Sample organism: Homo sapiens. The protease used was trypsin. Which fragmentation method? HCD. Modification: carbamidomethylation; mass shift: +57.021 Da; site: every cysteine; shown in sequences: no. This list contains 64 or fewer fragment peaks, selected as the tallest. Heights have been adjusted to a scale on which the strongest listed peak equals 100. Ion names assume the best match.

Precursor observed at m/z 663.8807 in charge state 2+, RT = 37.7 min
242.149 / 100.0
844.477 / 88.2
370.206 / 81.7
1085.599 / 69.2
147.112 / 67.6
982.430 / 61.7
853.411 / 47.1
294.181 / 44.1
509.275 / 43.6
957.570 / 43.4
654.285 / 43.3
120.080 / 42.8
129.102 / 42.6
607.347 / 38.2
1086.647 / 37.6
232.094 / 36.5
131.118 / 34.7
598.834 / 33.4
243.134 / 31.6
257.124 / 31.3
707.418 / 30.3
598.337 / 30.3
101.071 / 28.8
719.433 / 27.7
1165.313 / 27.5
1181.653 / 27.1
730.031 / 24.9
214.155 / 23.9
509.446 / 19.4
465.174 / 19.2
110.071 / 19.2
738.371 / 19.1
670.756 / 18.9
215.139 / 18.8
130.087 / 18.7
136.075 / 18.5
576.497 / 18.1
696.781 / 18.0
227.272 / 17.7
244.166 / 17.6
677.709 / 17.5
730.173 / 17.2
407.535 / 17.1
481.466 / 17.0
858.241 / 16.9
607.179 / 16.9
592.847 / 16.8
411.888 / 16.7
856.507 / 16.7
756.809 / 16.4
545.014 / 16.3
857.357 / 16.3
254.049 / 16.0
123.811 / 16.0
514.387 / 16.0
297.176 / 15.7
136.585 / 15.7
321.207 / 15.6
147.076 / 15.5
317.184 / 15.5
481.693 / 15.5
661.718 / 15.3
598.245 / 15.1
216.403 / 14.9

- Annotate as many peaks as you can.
  147.112	y1 +K
294.181	y2 +F
509.275	y4 +SQ
707.418	y6 +VV
844.477	y7 +H
957.570	y8 +I
1085.599	y9 +Q
607.347	y10++ +Q
242.149	b2 +IQ
370.206	b3 +Q
719.433	b6 +IHV
129.102	y1-H2O
130.087	y1-NH3
598.337	y10-H2O++
598.834	y10-NH3++
214.155	a2
257.124	internal QQ
101.071	imm(Q)
110.071	imm(H)
120.080	imm(F)

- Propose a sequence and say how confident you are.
  IQQIHVVSQFK
Reliability: 0.99